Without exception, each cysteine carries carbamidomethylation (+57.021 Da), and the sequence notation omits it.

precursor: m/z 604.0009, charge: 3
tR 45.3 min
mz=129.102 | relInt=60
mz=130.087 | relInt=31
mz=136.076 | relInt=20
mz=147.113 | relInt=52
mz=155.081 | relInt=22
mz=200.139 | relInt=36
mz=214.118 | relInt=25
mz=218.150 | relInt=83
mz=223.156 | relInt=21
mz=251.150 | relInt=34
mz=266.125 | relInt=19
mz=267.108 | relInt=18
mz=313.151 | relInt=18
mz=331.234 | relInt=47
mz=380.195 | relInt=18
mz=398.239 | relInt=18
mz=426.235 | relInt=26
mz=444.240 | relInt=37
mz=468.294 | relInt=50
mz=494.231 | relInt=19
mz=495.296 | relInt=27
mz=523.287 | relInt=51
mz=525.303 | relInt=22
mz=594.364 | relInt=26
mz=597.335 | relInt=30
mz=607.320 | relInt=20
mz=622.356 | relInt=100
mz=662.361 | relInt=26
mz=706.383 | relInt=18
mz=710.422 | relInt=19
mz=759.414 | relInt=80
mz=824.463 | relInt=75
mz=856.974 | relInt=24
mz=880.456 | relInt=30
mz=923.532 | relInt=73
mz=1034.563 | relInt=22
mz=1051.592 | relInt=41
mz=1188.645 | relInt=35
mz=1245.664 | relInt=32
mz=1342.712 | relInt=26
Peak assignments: {"147.113": "y1 +K", "218.150": "y2 +A", "331.234": "y3 +L", "468.294": "y4 +H", "597.335": "y5 +E", "710.422": "y6 +I", "824.463": "y7 +N", "923.532": "y8 +V", "1051.592": "y9 +Q", "1188.645": "y10 +H", "856.974": "y16^2", "523.287": "b6", "622.356": "b7 +V", "759.414": "b8 +H", "444.240": "b9^2 +Q", "1342.712": "b13", "129.102": "y1-H2O", "130.087": "y1-NH3", "200.139": "y2-H2O", "1034.563": "y9-NH3", "495.296": "a6", "594.364": "a7", "155.081": "int PG", "214.118": "int VN", "223.156": "int HL-CO", "251.150": "int HL", "266.125": "int HQ", "267.108": "int EH", "313.151": "int PGTG", "380.195": "int IEH", "426.235": "int PGTGI", "525.303": "int PGTGIV"}
Putative IDs:
1. PPGTGIVHQVNIEHLAK, probability 0.99
PTMs: none; Precursor error: -4.9 ppm; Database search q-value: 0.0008; Specificity: one end was not made by the enzyme

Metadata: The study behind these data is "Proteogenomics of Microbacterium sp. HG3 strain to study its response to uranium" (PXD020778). This sample is of Microbacterium sp. origin. The sample: strain: HG3. Digestion was done with trypsin. The peptides were measured on Q Exactive HF.